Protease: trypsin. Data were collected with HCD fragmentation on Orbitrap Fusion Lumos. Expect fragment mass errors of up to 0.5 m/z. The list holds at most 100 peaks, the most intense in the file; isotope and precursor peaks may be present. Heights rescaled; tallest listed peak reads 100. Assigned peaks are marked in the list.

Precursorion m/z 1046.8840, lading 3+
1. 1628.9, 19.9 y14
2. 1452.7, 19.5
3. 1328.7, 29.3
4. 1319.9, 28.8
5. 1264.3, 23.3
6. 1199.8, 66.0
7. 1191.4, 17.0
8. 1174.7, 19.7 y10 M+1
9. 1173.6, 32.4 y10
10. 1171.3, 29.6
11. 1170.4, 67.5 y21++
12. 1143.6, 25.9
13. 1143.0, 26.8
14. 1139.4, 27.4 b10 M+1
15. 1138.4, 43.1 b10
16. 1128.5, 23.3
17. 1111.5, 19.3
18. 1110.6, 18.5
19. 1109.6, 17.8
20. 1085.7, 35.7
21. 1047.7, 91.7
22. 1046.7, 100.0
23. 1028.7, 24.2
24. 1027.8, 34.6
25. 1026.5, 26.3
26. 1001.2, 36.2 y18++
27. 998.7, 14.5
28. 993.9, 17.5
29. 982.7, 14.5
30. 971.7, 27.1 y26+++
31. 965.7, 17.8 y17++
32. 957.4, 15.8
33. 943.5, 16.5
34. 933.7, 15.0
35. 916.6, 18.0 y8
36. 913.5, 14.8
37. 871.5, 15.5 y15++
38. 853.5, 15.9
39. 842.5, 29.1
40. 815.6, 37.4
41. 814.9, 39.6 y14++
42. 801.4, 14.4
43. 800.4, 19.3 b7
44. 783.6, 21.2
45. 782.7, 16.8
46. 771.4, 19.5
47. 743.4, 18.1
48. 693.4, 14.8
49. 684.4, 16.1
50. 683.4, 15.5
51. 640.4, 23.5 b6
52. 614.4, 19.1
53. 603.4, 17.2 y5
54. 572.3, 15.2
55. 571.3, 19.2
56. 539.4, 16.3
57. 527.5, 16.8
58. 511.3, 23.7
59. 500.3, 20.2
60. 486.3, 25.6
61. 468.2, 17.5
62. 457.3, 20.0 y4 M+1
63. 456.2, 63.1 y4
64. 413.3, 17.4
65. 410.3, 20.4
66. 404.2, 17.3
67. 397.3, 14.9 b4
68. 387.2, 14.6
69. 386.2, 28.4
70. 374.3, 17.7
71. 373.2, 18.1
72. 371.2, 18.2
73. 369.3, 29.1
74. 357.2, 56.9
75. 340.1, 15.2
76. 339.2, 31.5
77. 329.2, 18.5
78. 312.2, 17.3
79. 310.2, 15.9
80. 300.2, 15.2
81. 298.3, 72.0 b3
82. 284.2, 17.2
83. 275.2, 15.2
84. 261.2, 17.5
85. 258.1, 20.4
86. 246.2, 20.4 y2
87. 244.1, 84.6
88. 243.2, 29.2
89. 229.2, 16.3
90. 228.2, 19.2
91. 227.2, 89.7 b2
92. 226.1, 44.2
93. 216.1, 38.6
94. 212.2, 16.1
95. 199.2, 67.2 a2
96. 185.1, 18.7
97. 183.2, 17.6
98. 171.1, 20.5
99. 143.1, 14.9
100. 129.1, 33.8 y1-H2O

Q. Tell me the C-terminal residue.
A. Lysine, written K.

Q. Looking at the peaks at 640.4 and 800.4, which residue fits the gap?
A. The two peaks differ by 160.0; this matches cysteine (C) with carbamidomethylation, residue mass 160.0.

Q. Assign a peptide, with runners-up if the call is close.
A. ILAVENC[+57.0215]PQIASTLPNEDKESLLM[+15.9949]PIVK - high

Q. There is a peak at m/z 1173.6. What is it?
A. The peak at m/z 1173.6 is y10: the last 10 residues (KESLLMPIVK), charge 1+.

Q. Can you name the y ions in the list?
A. y2, y4, y5, y8, y10, y14, y15, y17, y18, y21 and y26.

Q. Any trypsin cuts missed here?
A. The sequence shows 1: after K19.